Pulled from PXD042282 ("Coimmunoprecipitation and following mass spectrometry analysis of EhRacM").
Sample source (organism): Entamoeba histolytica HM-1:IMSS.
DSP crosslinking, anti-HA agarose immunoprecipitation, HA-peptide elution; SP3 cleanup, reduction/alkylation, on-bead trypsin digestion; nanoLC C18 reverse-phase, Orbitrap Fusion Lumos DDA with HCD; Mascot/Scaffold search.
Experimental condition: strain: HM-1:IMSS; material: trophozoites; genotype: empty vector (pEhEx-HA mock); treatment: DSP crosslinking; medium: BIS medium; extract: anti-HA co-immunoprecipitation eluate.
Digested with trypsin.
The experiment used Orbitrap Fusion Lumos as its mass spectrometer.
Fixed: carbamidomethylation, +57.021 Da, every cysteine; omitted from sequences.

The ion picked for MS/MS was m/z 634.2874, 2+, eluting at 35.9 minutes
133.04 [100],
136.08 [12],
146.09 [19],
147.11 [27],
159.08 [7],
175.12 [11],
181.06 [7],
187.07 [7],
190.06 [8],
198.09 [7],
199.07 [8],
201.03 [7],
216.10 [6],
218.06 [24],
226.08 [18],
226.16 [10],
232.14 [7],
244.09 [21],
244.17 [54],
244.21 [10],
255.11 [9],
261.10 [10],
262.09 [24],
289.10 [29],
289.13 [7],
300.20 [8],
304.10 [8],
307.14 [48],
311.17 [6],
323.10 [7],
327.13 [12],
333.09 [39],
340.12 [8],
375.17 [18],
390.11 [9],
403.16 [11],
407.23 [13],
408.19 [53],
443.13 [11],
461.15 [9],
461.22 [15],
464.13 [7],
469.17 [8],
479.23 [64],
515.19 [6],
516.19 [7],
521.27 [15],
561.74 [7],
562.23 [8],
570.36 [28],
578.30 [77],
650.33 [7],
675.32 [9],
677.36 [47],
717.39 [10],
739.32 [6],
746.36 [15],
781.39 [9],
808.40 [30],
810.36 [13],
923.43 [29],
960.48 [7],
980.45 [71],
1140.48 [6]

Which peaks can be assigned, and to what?
y1 +K 147.11
y2 +P 244.17
y3 +Y 407.23
y4 +N 521.27
y6 +M[Oxidation]I 781.39
b2 +EN 244.09
y2-H2O 226.16
y6-CH4SO 717.39
y8-CH4SO 960.48
b2-H2O 226.08
b3-H2O 340.12
b4-H2O 469.17
a2 216.10
immonium Y 136.08

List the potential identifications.
ENNEM[Oxidation]INYPK
Estimated probability: 0.99

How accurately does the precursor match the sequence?
We calculate m/z 634.2848, so the error is +4.1 ppm.

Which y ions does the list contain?
y1, y2, y3, y4 and y6.

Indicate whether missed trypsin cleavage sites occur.
No.

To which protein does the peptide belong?
Villin, putative (EHI_007480, C4LYC0), residues 465 to 474.